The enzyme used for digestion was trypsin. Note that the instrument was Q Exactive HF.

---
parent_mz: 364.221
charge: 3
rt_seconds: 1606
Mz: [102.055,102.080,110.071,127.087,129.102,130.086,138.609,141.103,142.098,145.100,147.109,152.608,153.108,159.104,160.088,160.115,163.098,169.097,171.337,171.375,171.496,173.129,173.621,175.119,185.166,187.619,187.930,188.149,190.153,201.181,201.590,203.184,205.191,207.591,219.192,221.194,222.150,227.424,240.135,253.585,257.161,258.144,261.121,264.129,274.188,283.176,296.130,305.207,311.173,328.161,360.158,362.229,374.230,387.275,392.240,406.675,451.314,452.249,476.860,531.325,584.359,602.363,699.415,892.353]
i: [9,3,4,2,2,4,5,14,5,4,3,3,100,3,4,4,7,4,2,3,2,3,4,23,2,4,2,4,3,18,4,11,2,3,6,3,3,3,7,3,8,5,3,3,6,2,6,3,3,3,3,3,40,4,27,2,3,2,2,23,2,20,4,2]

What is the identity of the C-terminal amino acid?
That is arginine (R).

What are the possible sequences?
[+304.2054]-SPAGSIVR
Chance of being right: 99%

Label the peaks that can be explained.
y1+ (175.119); y2+ (274.188); y3+ (387.275); y5+ (531.325); y6+ (602.363); y7+ (699.415); y2-NH3+ (257.161); int(GSI-H2O) (240.135); int(GSI) (258.144)

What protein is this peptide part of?
Asparagine--tRNA ligase, cytoplasmic (NARS1, A0A452F919), residues 379 to 386.

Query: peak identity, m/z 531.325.
What appears at m/z 531.325 is y5+, namely the last 5 residues (GSIVR), charge 1+.

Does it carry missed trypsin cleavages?
None were missed.